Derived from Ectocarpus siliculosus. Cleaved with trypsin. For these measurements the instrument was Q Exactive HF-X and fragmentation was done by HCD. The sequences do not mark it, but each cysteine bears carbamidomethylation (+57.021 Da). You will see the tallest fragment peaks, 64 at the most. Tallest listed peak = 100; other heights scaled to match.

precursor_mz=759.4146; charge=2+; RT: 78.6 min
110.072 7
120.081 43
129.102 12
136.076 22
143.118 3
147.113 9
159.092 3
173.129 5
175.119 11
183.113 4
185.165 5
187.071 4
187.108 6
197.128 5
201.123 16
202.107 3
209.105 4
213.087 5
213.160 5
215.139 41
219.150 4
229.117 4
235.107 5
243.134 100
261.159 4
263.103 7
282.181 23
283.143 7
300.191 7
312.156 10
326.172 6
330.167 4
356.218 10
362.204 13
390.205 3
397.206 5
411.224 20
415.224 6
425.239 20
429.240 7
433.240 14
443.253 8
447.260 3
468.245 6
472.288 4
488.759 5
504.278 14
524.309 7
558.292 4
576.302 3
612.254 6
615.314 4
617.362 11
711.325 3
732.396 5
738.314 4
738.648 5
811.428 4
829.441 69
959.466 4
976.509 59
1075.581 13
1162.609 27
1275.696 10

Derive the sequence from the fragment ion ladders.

Since the precursor at m/z 759.4146 has charge 2+, its neutral mass is 1516.815 Da.

y ladder, starting at 19.018 for water plus a proton, read from the C-terminus:
y1 147.113: +128.095 = K
y3 362.204: +215.091 = tentatively N + T, or Q + S, order unknown
y4 433.240: +71.036 = A
y5 504.278: +71.038 = A
y6 617.362: +113.084 = L/I
y7 732.396: +115.034 = D
y8 829.441: +97.045 = P
y9 976.509: +147.068 = F
y10 1075.581: +99.072 = V
y11 1162.609: +87.028 = S
y12 1275.696: +113.087 = L/I
Last y ion to MH+: 242.13 = tentatively E + L/I, or K + N, order unknown

b-ion series, N-terminus onward, starting at 1.007 (a proton):
b2 243.134: +242.127 = tentatively E + L/I, or K + N, order unknown
b3 356.218: +113.084 = L/I
b4 443.253: +87.035 = S

Putting the steps together: <gap 242.127>LSVFPDLAA<gap 215.091>K. This is not a full sequence. L = Leu or Ile.

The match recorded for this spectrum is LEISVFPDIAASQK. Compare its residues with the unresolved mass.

242.127 Da is LE, whose residues add up to 242.127.
215.091 Da is SQ, whose residues add up to 215.091.
Whole peptide: calculated 1516.814 Da, measured 1516.815.

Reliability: 99%
Fragment ions: 120.081 imm. F, 129.102 y1-H2O, 147.113 y1, 173.129 int(IS-CO), 183.113 int(IS-H2O), 187.108 int(SV), 201.123 int(IS), 213.087 int(PD), 215.139 a2, 229.117 int(DI), 243.134 b2, 282.181 int(ISV-H2O), 300.191 int(ISV), 312.156 int(EIS-H2O), 326.172 int(PDI), 330.167 int(EIS), 356.218 b3, 362.204 y3, 397.206 int(PDIA), 415.224 y8++, 425.239 b4-H2O, 433.240 y4, 443.253 b4, 447.260 int(ISVF), 468.245 int(PDIAA), 488.759 y9++, 504.278 y5, 524.309 b5-H2O, 617.362 y6, 732.396 y7, 811.428 y8-H2O, 829.441 y8, 976.509 y9, 1075.581 y10, 1162.609 y11, 1275.696 y12